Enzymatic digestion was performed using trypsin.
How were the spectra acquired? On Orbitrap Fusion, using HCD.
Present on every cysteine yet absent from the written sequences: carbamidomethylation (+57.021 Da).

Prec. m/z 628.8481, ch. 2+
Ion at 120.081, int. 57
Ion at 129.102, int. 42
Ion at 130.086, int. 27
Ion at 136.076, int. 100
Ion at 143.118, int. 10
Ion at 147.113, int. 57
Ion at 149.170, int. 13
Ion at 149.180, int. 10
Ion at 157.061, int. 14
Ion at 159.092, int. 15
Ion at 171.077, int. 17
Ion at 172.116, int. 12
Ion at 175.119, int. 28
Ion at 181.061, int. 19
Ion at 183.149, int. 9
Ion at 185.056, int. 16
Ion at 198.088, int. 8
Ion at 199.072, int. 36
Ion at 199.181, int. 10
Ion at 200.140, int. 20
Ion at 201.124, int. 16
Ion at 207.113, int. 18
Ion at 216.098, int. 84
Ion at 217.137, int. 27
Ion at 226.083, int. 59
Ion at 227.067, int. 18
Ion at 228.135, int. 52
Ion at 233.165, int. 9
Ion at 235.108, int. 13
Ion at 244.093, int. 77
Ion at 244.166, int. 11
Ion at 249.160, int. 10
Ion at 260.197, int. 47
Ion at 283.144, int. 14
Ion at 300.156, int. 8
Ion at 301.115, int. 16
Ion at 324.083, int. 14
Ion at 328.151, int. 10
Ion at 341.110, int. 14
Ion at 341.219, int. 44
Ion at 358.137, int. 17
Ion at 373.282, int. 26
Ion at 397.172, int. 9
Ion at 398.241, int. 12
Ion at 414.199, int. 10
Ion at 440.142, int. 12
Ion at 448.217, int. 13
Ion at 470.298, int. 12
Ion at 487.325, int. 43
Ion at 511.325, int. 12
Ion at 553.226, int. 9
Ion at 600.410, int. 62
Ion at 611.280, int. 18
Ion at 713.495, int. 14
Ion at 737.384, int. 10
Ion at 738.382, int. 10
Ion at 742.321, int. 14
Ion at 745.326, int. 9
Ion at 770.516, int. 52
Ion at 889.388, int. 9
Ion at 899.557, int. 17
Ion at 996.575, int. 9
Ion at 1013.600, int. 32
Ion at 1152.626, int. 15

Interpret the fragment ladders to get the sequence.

A neutral mass of 1255.682 Da follows from the precursor at m/z 628.8481 with charge 2+.

y ions, from the C-terminus, starting at water plus a proton (19.018):
y1 147.113: +128.095 = K
y2 260.197: +113.084 = L/I
y3 373.282: +113.085 = L/I
y4 487.325: +114.043 = N
y5 600.410: +113.085 = L/I
y6 713.495: +113.085 = L/I
y7 770.516: +57.021 = G
y8 899.557: +129.041 = E
y9 1013.600: +114.043 = N
Between the last y ion and the whole peptide (MH+): 243.09 = a gap (could be D + Q, or E + N, or G + W, in either order)

With a proton (1.007) as the starting point, the b ladder from the N-terminus reads:
b2 244.093: +243.086 = a gap (could be D + Q, or E + N, or G + W, in either order)
b3 358.137: +114.044 = N

Together the steps give {243.086}NEGLLNLLK, with each open stretch written as its mass. I and L are not distinguished.

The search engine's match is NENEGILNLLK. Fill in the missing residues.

The gap of 243.086 is NE, calculated 243.086.
Peptide mass: 1255.677 Da (calculated).

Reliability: 0.99
Fragment ions: {"y(1)-H2O": 129.102, "y(1)-NH3": 130.086, "y(1)": 147.113, "internal LN-CO": 200.140, "a(2)": 216.098, "b(2)-H2O": 226.083, "b(2)-NH3": 227.067, "internal LN": 228.135, "b(2)": 244.093, "y(2)": 260.197, "internal EGI": 300.156, "internal NEG": 301.115, "b(3)-NH3": 341.110, "internal ILN": 341.219, "b(3)": 358.137, "y(3)": 373.282, "internal GILN": 398.241, "internal NEGI": 414.199, "y(4)-NH3": 470.298, "y(4)": 487.325, "y(5)": 600.410, "y(6)": 713.495, "y(7)": 770.516, "y(8)": 899.557, "y(9)-NH3": 996.575, "y(9)": 1013.600}